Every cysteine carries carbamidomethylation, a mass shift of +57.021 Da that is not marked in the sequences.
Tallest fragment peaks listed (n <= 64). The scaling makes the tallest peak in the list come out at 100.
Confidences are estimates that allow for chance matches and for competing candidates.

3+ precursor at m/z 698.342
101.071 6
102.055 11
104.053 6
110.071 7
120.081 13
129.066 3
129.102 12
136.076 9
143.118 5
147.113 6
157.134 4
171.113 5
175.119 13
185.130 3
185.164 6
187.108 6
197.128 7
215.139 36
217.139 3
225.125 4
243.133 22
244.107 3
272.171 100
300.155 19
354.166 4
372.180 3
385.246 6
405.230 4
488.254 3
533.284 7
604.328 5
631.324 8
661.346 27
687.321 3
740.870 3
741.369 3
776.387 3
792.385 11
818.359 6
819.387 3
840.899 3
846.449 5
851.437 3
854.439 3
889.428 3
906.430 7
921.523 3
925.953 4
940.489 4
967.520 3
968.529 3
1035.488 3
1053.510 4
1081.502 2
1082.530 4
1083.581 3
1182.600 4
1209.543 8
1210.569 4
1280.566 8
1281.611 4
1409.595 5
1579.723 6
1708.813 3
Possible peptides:
1. IEGLEAGADDYLSKPFDPR: almost certain, 99%
Monoisotopic mass: 2092.0113 Da
Bond coverage: 10 of 18
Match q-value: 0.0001
Observed mass: 2092.004 Da
Order not fixed by the main ion series: I1-E2, G7-A8, D9-L12, S13-K14, P15-D17
Peak labels: 175.119 y1 +R; 272.171 y2 +P; 631.324 y5 +PFD; 846.449 y7 +SK; 740.870 y13++; 776.387 y14++ +A; 840.899 y15++ +E; 925.953 y17++ +GL; 243.133 b2 +IE; 300.155 b3 +G; 741.369 b8; 225.125 b2-H2O; 215.139 a2; 101.071 int AG-CO; 129.066 int AG; 143.118 int GL-CO; 171.113 int GL; 488.254 int KPFD; 102.055 immonium E; 120.081 immonium F; 136.076 immonium Y

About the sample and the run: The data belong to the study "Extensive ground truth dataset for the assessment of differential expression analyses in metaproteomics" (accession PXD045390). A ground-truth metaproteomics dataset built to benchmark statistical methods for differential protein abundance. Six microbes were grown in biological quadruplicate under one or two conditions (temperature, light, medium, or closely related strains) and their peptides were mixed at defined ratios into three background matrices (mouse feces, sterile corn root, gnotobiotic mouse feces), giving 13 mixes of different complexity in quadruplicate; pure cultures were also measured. Digestion was done with trypsin. Mass spectrometer Orbitrap Exploris 480, fragmentation HCD.